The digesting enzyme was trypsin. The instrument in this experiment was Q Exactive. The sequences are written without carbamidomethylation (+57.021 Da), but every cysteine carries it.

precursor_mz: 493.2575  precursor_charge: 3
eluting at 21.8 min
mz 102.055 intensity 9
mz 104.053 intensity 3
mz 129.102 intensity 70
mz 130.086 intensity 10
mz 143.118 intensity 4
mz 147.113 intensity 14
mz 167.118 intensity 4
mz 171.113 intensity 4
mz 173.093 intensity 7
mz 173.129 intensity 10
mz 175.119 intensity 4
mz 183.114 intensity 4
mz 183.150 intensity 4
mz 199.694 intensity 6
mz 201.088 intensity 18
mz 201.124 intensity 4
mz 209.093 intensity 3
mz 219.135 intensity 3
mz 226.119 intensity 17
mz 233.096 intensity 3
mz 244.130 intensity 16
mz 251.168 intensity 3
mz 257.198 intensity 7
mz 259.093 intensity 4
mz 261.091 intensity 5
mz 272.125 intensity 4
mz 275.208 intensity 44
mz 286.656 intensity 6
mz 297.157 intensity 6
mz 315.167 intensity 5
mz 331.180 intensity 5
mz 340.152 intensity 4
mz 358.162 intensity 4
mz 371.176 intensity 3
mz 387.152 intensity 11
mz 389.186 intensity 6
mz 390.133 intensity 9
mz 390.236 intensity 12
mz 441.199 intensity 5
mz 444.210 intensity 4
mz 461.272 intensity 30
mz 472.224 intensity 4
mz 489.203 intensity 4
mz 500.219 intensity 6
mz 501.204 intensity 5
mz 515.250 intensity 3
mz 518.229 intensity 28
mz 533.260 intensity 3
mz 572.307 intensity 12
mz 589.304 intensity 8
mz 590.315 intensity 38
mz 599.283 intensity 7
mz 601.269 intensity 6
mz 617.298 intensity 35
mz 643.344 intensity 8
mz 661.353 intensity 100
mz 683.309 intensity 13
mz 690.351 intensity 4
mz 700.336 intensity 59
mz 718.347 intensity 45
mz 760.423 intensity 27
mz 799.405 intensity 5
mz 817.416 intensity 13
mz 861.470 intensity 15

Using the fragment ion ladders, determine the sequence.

The precursor sits at m/z 493.2575 with charge 3+, so the neutral mass is 1476.751 Da.

y series read C-terminus first; origin at water plus a proton (19.018):
y1 147.113: +128.095 = K
y2 275.208: +128.095 = K
y3 390.236: +115.028 = D
y4 461.272: +71.036 = A
y5 590.315: +129.043 = E
y6 661.353: +71.038 = A
y7 760.423: +99.070 = V
y8 861.470: +101.047 = T
End of the y ladder to MH+: 616.29 = residues left unassigned

Here is the b series, read from the N-terminus and starting from a proton (1.007):
b ion 389.186: +388.179 = residues left unassigned
b ion 518.229: +129.043 = E
b ion 617.298: +99.069 = V
b ion 718.347: +101.049 = T
b ion 817.416: +99.069 = V

What the steps support is {388.179}EVTVAEADKK; they leave the rest open.

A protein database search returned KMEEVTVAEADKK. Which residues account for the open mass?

KME accounts for the 388.179 gap (calc. 388.178).
The peptide's calculated mass is 1476.749 Da.

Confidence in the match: firm
Identified fragments: 147.11 y1 | 275.21 y2 | 390.24 y3 | 461.27 y4 | 590.32 y5 | 661.35 y6 | 331.18 y6++ | 760.42 y7 | 861.47 y8 | 389.19 b3 | 518.23 b4 | 617.30 b5 | 718.35 b6 | 817.42 b7 | 129.10 y1-H2O | 130.09 y1-NH3 | 257.20 y2-H2O | 572.31 y5-H2O | 286.66 y5-H2O++ | 643.34 y6-H2O | 371.18 b3-H2O | 500.22 b4-H2O | 501.20 b4-NH3 | 599.28 b5-H2O | 700.34 b6-H2O | 799.41 b7-H2O | 589.30 a5 | 690.35 a6 | 143.12 internal-VA-CO | 171.11 internal-VA | 173.09 internal-AE-CO | 173.13 internal-VT-CO | 183.11 internal-VT-H2O | 201.09 internal-AE | 201.12 internal-VT | 233.10 internal-ME-CO | 244.13 internal-DK | 259.09 internal-EE | 261.09 internal-ME | 272.13 internal-AEA | 315.17 internal-ADK | 340.15 internal-EEV-H2O | 358.16 internal-EEV | 387.15 internal-AEAD | 390.13 internal-MEE | 444.21 internal-EADK | 489.20 internal-MEEV | 102.06 E immonium | 104.05 M immonium